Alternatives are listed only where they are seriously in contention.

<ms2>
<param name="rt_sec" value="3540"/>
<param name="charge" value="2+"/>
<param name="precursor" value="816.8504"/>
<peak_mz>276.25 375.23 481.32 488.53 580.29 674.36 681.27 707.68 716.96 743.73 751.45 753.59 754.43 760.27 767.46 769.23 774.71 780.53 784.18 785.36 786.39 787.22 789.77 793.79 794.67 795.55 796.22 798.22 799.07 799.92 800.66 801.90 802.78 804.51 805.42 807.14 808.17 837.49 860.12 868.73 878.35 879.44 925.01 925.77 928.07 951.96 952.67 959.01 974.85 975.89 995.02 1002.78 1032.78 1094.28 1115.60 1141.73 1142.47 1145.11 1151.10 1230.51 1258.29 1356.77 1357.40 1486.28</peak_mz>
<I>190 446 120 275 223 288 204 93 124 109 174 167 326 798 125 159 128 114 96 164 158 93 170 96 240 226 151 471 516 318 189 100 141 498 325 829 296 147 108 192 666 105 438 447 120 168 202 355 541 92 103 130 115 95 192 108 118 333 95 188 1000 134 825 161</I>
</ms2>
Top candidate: (ac)-ASSDDYDYDALVEK, 0.99
PTMs: acetylation on the N-terminus; Calculated mass: 1631.6839 Da; Precursor mass error: +1.5 ppm; Share of listed intensity explained: 31%; Backbone bonds with an ion: 10 of 13; Neutral mass: 1631.686 Da; Residues the ladder does not order: S3-D4, D9-A10, E13-K14
Matched peaks:
276.25 → y2
375.23 → y3
488.53 → y4
674.36 → y6
681.27 → b6
716.96 → y12^2
760.27 → y13^2
796.22 → b7
837.49 → y7
952.67 → y8
1115.60 → y9
1230.51 → y10
1258.29 → b11
1357.40 → b12

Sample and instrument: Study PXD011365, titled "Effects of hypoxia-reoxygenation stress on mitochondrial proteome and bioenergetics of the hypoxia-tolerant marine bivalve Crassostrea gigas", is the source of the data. In terms of species, the sample is from Magallana gigas. The sample: material: gill mitochondria. For digestion, trypsin was used. Fragmentation: CID. Fragment tolerance: 0.5 m/z.